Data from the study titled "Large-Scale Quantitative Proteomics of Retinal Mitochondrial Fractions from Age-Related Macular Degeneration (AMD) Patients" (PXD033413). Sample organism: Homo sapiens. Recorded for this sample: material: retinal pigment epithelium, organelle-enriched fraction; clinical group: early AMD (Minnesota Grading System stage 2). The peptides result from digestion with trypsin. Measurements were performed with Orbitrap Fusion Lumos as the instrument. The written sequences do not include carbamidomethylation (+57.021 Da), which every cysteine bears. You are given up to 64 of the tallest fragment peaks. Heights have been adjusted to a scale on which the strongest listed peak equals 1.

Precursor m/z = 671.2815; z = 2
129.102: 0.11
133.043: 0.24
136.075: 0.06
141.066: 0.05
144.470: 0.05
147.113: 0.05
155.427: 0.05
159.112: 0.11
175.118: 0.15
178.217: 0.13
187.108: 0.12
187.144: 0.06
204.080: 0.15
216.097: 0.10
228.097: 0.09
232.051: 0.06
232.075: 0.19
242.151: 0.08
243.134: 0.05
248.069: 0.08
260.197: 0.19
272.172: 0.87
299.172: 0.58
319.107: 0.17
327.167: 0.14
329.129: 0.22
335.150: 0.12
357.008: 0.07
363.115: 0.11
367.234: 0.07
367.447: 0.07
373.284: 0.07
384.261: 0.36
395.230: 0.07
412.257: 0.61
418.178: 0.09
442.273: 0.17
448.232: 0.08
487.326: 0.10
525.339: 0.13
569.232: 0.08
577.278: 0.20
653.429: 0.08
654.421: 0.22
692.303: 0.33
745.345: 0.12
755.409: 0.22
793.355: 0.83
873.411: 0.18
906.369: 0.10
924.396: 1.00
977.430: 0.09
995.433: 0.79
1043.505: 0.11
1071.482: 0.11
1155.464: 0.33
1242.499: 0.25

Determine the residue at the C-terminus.
Arginine (R)

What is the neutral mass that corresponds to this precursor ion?
The expression (m/z − 1.00728) × 2 evaluates to 1340.548 Da.

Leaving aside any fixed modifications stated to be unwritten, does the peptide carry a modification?
No, there is none to report.

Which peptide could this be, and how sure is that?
{"VSCAMTDEICR": "99%"}

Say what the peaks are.
133.043,C(cam) immonium
159.112,a2
175.118,y1
187.108,b2
204.080,internal-CA-CO
232.075,internal-CA
243.134,internal-EI
248.069,internal-SC
319.107,internal-SCA
329.129,b3-H2O
335.150,y2
363.115,internal-CAM
418.178,b4
448.232,y3
569.232,y9-H2O^2
577.278,y4
692.303,y5
793.355,y6
906.369,y7-H2O
924.396,y7
977.430,y8-H2O
995.433,y8
1155.464,y9
1242.499,y10

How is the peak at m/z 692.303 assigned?
Ion y5 is the peak at m/z 692.303: the last 5 residues (DEICR), charge 1+.

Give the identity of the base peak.
Ion: y7. m/z: 924.396. Corresponds to the last 7 residues (MTDEICR), charge 1+.

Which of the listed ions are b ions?
b2 and b4.